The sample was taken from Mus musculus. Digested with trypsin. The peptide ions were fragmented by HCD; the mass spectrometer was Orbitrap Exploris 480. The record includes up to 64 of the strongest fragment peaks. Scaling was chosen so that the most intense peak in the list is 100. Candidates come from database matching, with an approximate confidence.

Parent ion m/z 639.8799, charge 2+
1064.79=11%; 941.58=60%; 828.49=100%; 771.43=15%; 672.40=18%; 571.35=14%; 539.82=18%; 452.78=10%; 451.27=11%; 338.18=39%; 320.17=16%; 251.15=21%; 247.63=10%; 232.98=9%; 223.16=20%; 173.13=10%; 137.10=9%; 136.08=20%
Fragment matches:
136.08	Y immonium
320.17	y2-H2O
338.18	y2
451.27	y3
828.49	b8
941.58	b9
Best match: IGQSKSVKIYR 60%; none of these 40%
Observed mass: 1277.745 Da